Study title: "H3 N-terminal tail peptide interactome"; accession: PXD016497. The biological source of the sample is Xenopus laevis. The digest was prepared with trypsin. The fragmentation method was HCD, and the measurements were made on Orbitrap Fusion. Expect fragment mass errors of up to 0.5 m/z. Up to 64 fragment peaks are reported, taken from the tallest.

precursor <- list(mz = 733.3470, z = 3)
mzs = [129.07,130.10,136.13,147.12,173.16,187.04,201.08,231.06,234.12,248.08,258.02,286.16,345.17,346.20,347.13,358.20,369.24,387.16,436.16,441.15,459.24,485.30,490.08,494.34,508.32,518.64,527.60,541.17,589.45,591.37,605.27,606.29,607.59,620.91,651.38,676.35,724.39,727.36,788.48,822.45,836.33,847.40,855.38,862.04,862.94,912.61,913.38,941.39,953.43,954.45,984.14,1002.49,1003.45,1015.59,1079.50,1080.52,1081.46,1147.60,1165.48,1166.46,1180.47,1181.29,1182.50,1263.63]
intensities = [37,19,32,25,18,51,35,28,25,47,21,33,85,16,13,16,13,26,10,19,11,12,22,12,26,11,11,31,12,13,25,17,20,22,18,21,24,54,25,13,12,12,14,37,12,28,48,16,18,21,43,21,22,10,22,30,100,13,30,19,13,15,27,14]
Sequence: QFVTFEGSHYFYSPYPTK
Match confidence: 99%
Modifications: none
Intensity explained: 38%
Residues the ladder does not order: Q1-V3, F5-H9, Y12-S13, P14-Y15
Fragment annotation:
y1-H2O+	129.07
imm Y	136.13
y1+	147.12
y3++	173.16
y2-NH3+	231.06
y2+	248.08
b2-H2O+	258.02
y3+	345.17
b3-NH3+	358.20
b4-NH3+	459.24
y4+ or b9-H2O++	508.32
y5+	605.27
precursor-H2O+++	727.36
y13++ or b13-H2O++	788.48
y7+	855.38
y14++	862.04
y15++	912.61
y8+	1002.49
y9+	1165.48
y9+ iso1	1166.46